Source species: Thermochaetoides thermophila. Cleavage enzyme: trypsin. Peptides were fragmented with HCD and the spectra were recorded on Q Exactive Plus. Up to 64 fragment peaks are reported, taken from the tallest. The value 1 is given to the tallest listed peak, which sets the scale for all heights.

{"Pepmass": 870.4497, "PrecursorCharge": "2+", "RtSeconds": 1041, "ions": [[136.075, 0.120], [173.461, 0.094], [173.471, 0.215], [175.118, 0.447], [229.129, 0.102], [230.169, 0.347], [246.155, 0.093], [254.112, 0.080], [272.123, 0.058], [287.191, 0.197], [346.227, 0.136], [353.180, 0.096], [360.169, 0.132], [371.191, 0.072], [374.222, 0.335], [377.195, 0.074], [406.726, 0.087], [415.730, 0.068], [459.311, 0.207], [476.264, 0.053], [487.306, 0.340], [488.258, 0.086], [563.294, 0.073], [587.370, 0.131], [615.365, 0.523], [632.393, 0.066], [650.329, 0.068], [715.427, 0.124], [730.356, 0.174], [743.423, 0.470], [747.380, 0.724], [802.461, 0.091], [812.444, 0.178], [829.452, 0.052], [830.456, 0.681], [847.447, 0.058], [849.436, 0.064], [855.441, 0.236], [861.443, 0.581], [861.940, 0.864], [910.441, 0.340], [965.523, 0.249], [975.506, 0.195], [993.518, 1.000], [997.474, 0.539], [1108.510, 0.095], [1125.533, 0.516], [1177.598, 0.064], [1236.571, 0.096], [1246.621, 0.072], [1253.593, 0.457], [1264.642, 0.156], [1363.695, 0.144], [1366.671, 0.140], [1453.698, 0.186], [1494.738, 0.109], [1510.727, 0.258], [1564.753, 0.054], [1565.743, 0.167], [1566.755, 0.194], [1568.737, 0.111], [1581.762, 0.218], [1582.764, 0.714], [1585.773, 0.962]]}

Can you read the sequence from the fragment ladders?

With m/z 870.4497 and charge 2+, the precursor has a neutral mass of 1738.885 Da.

y series read C-terminus first; origin at water plus a proton (19.018):
y1 175.118: +156.100 = R
y2 246.155: +71.037 = A
y3 377.195: +131.040 = M
y4 476.264: +99.069 = V
y5 563.294: +87.030 = S
y6 650.329: +87.035 = S
y7 747.380: +97.051 = P
y8 910.441: +163.061 = Y
y9 997.474: +87.033 = S
y10 1125.533: +128.059 = Q
y11 1253.593: +128.060 = Q
y12 1366.671: +113.078 = L/I
y13 1453.698: +87.027 = S
From the last y ion up to MH+: 286.19 = G with the terminal +229.16

The b series is read from the N-terminus and starts from a proton (1.007):
b1 287.191: +286.184 = G with the terminal +229.16
b2 374.222: +87.031 = S
b3 487.306: +113.084 = L/I
b4 615.365: +128.059 = Q
b5 743.423: +128.058 = Q
b6 830.456: +87.033 = S
b7 993.518: +163.062 = Y
b9 1177.598: +184.080 = tentatively P + S, order unknown
b10 1264.642: +87.044 = S
b11 1363.695: +99.053 = V
b12 1494.738: +131.043 = M
From the end of the b ladder to the whole peptide (MH+, less water): 227.14 = tentatively A + R, or L/I + N, or Q + V, order unknown

The peptide comes out as [+229.1629]-GSLQQSYPSSVMAR, calculated mass 1738.888 Da. Caveat: nothing in these steps tells L from I.

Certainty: near certain
Assigned peaks:
mz,ion
993.52,b7
861.94,prec-NH3++
747.38,y7
830.46,b6
861.44,prec-H2O++
997.47,y9
615.37,b4
1125.53,y10
743.42,b5
1253.59,y11
175.12,y1
230.17,whole tag
487.31,b3
910.44,y8
374.22,b2
965.52,a7
459.31,a3
287.19,b1
975.51,b7-H2O
1453.70,y13
812.44,b6-H2O
730.36,y7-NH3
1264.64,b10
1363.70,b11
1366.67,y12
346.23,a2
360.17,y3-NH3
587.37,a4
715.43,a5
136.08,Imm-Y
1494.74,b12
229.13,y2-NH3
1236.57,y11-NH3
1108.51,y10-NH3
246.16,y2
802.46,a6
254.11,internal PSS-H2O
377.20,y3
563.29,y5
371.19,internal PSSV
1246.62,b10-H2O
650.33,y6
1177.60,b9
272.12,internal PSS
476.26,y4